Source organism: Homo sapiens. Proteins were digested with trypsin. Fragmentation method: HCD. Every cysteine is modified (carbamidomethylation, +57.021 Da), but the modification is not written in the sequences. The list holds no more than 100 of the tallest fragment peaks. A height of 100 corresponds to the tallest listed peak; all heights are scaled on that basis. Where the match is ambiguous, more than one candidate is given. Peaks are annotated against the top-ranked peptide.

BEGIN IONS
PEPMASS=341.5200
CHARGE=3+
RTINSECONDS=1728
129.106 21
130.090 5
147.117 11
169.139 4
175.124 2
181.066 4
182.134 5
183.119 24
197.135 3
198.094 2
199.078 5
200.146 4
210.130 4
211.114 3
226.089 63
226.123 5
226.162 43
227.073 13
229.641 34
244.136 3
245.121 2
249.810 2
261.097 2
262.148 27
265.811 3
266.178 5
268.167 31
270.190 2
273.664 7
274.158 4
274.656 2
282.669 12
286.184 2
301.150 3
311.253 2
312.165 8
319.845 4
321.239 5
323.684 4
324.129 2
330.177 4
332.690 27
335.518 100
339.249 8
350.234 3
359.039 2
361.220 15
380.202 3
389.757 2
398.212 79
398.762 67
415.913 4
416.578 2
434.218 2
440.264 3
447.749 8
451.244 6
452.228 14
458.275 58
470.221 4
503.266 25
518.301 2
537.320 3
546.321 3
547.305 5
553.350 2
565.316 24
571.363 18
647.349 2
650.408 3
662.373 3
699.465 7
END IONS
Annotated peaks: 447.749 is y8-NH3++, 335.518 is p-H2O+++
Putative IDs:
1. (pyro)-QDPKLPVDK - 0.55